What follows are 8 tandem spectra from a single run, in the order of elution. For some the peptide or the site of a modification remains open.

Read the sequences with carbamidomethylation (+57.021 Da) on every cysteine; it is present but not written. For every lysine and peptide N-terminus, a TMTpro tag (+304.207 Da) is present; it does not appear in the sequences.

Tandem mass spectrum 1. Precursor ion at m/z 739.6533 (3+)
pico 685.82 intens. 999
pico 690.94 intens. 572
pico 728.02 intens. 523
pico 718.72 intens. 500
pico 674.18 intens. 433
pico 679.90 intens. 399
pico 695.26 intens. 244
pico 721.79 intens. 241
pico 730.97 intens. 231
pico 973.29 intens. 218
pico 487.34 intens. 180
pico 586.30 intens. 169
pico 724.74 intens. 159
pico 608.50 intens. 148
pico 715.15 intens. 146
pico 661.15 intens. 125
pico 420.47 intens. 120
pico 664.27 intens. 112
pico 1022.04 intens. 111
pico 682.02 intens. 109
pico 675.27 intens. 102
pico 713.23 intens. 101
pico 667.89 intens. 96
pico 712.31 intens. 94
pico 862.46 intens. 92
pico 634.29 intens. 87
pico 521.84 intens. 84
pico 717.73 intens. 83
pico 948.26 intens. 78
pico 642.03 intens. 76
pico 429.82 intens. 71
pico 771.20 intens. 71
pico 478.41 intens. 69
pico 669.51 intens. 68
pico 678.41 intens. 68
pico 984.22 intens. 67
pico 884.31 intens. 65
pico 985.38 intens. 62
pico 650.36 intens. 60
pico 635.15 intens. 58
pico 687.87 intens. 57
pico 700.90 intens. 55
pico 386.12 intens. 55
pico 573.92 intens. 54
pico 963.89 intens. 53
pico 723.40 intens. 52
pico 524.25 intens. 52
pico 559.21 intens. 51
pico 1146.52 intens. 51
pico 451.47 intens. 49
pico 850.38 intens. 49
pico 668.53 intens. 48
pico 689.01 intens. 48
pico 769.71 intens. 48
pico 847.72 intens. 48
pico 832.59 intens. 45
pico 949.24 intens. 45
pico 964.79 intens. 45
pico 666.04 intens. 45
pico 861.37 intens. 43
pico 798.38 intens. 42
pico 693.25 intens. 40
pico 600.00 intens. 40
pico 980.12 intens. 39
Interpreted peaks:
524.25: y4+
661.15: y5+ +H
861.37: y7+ +SL
948.26: y8+ +S
679.90: y11++ +DS(+79.97)E
634.29: b3+ +DLT
771.20: b4+ +H
487.34: b6++ +SD
1022.04: b15++
1146.52: y10-H3PO4+
850.38: y15-H3PO4++
521.84: b7-H3PO4++
586.30: b8-H3PO4++
713.23: b10-H2O++
798.38: b12-H3PO4++
973.29: b6+ or b15-H3PO4++
949.24: y8+ iso1
Putative peptide: DLTHSDS(+79.97)ESSLHM(+15.99)SDR, good, 90%
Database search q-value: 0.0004

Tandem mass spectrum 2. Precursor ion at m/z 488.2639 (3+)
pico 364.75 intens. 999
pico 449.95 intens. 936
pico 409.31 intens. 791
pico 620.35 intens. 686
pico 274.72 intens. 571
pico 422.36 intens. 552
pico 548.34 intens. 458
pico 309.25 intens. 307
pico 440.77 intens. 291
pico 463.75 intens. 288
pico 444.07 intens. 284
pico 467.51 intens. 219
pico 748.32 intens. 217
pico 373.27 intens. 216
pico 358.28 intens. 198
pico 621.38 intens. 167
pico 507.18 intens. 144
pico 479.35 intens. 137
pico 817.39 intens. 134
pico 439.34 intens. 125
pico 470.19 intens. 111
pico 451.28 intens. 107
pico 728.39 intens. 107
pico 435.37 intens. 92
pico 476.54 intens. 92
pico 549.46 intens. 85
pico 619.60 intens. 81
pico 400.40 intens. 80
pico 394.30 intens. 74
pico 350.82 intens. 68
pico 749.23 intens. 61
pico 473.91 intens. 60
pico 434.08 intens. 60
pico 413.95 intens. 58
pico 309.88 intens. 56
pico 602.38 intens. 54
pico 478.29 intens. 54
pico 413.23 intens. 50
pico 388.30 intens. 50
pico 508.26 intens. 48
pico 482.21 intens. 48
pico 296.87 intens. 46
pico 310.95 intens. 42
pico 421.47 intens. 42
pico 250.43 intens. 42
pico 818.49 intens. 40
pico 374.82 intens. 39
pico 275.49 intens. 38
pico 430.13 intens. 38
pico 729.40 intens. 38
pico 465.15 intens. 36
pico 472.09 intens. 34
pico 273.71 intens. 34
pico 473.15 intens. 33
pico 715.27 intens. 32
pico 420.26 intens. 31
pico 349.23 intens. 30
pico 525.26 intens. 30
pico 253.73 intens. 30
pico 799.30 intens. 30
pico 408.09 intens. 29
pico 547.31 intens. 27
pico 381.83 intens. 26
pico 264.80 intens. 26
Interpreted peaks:
451.28: y1+ +K
548.34: y2+ +P
274.72: y2++
715.27: y3+ +S(+79.97)
358.28: y3++
422.36: y4++ +Q
420.26: b1+ +D
620.35: b3+ +SI
748.32: b4+ +Q
309.25: y3-H3PO4++
373.27: y4-H3PO4++
817.39: b5-H3PO4+
409.31: b5-H3PO4++
507.18: b2+ or b6++
549.46: y2+ iso1
621.38: b3+ iso1
749.23: b4+ iso1
818.49: b5-H3PO4+ iso1
Putative peptide: DSIQS(+79.97)PK, firm, 99%
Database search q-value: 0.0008

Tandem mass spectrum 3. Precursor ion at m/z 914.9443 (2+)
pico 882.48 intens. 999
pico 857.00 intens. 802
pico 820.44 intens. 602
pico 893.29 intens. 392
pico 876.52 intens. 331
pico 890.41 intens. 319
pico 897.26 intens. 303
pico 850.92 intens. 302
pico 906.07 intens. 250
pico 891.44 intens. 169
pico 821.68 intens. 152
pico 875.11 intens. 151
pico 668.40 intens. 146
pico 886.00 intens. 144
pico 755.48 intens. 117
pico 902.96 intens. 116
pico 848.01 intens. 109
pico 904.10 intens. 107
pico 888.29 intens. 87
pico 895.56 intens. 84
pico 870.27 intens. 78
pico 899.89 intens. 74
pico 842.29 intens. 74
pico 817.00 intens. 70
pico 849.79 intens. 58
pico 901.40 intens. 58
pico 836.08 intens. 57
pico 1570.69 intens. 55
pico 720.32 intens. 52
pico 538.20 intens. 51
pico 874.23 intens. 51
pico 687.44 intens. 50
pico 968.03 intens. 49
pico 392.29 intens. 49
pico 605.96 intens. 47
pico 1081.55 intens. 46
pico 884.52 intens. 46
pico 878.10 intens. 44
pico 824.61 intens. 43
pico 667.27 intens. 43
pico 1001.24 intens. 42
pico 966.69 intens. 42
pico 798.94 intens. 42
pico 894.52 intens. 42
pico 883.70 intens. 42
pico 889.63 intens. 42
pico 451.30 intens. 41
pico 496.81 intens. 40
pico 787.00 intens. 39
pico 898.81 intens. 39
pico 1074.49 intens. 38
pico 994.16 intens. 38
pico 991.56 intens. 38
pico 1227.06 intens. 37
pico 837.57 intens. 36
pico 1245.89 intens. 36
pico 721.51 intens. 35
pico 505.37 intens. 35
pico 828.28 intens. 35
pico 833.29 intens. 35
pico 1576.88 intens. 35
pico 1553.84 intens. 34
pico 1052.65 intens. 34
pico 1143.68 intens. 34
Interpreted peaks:
538.20: y4+
820.44: y8+
1074.49: y10+ +SS(+79.97)
392.29: b1+ +S
505.37: b2+ +L
668.40: b3+ +Y
755.48: b4+ +S
842.29: b5+ +S
1553.84: b12+
889.63: y9-H3PO4+
824.61: b5-H2O+
991.56: b6-H2O+
906.07: prec-H2O++
Putative peptide: SLYSSS(+79.97)PGGAYVTR, good, 95% or SLYSS(+79.97)SPGGAYVTR, speculative, 5%
Too few site-determining ions to place the modification firmly.

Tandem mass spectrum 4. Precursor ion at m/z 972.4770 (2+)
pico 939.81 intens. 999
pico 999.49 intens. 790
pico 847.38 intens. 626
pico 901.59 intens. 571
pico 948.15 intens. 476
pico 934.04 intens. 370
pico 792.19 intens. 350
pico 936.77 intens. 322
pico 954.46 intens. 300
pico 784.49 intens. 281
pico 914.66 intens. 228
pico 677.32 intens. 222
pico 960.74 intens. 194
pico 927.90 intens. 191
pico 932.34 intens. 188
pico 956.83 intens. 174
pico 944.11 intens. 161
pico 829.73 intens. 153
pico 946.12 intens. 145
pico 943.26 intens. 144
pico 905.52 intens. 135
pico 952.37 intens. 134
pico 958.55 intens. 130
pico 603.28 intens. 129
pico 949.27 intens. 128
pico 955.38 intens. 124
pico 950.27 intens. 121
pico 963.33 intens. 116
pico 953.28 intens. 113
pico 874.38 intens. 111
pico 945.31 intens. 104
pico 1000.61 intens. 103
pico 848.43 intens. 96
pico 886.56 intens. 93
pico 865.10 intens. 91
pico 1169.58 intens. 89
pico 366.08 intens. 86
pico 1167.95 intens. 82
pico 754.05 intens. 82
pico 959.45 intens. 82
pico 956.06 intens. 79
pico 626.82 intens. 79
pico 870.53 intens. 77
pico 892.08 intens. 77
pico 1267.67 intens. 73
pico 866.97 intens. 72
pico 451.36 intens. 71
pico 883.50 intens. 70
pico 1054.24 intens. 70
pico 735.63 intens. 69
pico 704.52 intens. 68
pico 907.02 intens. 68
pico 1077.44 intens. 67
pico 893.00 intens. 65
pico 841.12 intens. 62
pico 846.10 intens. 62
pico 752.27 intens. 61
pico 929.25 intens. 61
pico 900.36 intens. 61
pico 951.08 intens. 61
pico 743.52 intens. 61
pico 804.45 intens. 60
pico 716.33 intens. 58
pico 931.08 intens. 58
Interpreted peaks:
603.28: y5+
704.52: y6+ +T
999.49: y9+ +PPT
1267.67: y11+ +TS(+79.97)
677.32: b4+
1169.58: y11-H3PO4+
847.38: b6-H3PO4+
963.33: prec-H2O++
848.43: b6-H3PO4+ iso1
1000.61: y9+ iso1
Putative peptide: LSGDTS(+79.97)PPTTPSFPR, fair, 70% or LSGDT(+79.97)SPPTTPSFPR, speculative, 15% or anything else, speculative, 15%
Too few site-determining ions to place the modification firmly.

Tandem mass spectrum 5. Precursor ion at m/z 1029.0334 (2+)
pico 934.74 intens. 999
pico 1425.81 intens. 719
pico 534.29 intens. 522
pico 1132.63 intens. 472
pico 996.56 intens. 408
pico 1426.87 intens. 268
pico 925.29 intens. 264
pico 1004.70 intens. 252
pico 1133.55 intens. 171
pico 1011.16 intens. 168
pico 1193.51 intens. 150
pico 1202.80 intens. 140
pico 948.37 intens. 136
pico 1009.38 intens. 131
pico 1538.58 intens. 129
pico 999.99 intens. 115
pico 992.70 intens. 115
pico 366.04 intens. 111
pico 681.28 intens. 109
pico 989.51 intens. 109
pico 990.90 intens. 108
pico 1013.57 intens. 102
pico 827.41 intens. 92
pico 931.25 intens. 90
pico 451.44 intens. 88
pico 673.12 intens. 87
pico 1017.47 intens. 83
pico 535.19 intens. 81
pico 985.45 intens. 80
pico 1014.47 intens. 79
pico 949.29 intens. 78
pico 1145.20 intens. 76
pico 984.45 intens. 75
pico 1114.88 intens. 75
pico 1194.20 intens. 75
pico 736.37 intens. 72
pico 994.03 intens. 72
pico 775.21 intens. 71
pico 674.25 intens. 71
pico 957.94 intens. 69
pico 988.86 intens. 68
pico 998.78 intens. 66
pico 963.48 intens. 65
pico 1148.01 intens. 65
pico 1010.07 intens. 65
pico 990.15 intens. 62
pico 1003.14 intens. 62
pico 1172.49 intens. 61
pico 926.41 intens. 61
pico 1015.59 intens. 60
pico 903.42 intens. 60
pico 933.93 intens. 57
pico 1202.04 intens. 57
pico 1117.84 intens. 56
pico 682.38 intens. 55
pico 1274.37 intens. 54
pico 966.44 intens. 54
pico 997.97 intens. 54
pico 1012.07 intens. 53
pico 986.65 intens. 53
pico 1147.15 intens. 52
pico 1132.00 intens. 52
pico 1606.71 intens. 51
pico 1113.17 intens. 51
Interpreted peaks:
451.44: y1+ +K
948.37: y6+
1132.63: y8+ +PS
1425.81: y11+ +PPV
925.29: b5+
1606.71: b12+
1017.47: y7-H2O+
534.29: b2-H3PO4+
827.41: b5-H3PO4+
535.19: b2-H3PO4+ iso1
926.41: b5+ iso1
949.29: y6+ iso1
1133.55: y8+ iso1
1426.87: y11+ iso1
Putative peptide: CS(+79.97)PPVPSPLASEK, good, 90%
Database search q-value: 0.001

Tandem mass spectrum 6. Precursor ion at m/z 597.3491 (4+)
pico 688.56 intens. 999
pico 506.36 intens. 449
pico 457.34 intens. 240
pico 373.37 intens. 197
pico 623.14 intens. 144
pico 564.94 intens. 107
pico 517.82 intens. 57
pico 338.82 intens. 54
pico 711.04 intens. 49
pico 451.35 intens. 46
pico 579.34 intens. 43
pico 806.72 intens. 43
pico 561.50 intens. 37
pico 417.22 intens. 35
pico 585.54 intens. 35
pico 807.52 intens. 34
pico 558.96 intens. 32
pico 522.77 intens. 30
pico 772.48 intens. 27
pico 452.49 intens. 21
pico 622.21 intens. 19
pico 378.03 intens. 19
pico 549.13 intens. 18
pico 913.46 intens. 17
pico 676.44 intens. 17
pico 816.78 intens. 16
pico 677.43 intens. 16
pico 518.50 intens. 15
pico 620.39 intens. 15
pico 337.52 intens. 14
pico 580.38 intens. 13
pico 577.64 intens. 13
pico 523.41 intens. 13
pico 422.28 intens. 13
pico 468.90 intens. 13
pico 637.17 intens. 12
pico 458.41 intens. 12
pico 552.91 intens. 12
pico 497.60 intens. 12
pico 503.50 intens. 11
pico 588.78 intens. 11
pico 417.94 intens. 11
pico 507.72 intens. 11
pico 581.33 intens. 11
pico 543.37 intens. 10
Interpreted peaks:
451.35: y1+ +K
338.82: y3++ +PQ
506.36: y6++ +PAS(+79.97)
517.82: b4++
623.14: b6++ +PI
688.56: b7++ +M
772.48: b9++ +PA
561.50: y2-H2O+
373.37: y4-H3PO4++
457.34: y6-H3PO4++
522.77: y7-H3PO4++
Putative peptide: SKPIPIMPAS(+79.97)PQK, firm, 99%
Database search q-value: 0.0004

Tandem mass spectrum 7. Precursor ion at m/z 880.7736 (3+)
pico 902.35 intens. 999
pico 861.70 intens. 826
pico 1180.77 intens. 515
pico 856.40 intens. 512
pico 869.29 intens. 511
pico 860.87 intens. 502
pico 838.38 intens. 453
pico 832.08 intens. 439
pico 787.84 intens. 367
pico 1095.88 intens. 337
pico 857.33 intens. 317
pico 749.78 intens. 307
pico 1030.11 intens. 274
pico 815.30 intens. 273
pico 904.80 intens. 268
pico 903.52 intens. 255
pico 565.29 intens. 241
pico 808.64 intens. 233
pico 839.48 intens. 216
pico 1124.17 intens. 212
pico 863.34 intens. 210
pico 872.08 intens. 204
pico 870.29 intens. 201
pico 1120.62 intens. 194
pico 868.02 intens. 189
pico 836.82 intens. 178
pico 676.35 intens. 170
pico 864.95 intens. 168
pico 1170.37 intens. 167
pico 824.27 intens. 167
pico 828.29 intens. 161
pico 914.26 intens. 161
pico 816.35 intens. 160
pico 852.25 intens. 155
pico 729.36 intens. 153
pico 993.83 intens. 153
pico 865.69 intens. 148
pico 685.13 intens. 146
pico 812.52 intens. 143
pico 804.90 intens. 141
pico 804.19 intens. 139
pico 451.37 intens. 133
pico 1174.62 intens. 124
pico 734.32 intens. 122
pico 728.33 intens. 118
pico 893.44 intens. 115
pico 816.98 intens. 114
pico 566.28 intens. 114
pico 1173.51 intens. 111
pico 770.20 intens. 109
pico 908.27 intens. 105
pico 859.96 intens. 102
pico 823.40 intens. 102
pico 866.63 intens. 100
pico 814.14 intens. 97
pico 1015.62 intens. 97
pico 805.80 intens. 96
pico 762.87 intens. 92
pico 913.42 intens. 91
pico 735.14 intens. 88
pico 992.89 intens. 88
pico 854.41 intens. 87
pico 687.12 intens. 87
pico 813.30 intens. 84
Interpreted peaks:
565.29: y4+
728.33: y5+ +Y
815.30: y6+ +S
902.35: y7+ +S
1015.62: y8+ +I
1173.51: y10+ +GT
838.38: b5+
734.32: b11++
762.87: b12++ +G
913.42: b15++ +TIS
860.87: b14-H2O++
566.28: y4+ iso1
816.35: y6+ iso1
839.48: b5+ iso1
903.52: y7+ iso1
Putative peptide: LGS(+79.97)PVPSCSVVGTISSYYVQR, fair, 75% or LGSPVPSCS(+79.97)VVGTISSYYVQR, speculative, 10% or anything else, speculative, 15%
Too few site-determining ions to place the modification firmly.

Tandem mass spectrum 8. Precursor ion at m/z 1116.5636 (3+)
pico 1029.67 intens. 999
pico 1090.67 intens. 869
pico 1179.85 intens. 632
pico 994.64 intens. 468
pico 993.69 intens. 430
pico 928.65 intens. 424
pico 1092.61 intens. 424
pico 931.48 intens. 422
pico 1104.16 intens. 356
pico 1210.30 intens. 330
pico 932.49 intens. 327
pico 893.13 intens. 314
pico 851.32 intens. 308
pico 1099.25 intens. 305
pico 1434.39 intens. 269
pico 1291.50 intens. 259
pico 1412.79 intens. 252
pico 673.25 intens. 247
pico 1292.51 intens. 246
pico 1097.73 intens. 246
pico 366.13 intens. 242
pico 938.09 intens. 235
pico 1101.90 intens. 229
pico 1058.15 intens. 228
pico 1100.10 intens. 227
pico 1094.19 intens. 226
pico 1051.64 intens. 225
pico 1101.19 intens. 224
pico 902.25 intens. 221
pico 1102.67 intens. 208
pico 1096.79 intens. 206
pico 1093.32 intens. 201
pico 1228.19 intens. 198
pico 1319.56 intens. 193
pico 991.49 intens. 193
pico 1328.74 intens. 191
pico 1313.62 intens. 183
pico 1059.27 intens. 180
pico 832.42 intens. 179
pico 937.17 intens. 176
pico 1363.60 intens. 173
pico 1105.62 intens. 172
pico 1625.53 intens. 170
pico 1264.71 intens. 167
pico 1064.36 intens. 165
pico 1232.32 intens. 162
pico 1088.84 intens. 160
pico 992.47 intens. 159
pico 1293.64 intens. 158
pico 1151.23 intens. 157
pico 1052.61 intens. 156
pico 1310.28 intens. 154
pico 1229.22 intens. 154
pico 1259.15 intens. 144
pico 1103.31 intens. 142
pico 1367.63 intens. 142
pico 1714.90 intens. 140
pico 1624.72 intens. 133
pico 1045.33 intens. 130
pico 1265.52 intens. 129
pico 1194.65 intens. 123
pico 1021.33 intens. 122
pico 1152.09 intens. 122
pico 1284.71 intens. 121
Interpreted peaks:
991.49: y8+
1291.50: y11+ +GDQ
938.09: y17++
832.42: b5+
931.48: b6+ +V
851.32: b13++
937.17: b15++ +TA
993.69: b16++ +L
1264.71: y12-H3PO4+
1265.52: y12-H3PO4+ iso1
1292.51: y11+ iso1
Putative peptide: FGGEHVPNSPFQVTALAGDQPTVQT(+79.97)PLR, tentative, 60% or FGGEHVPNSPFQVTALAGDQPT(+79.97)VQTPLR, speculative, 30%
Too few site-determining ions to place the modification firmly.

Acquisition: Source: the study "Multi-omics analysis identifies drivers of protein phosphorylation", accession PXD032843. The sample was prepared from Mus musculus. Sample conditions: strain: Collaborative Cross strains (mixed in multiplex); material: kidney; treatment: fasted 6 hours; extract: Fe-NTA phosphopeptide enrichment; multiplexed samples: male and female mice of 58 Collaborative Cross strains plus pooled reference. Digestion of the proteins employed trypsin. How were the ions fragmented? By CID. Expect fragment mass errors of up to 0.5 m/z.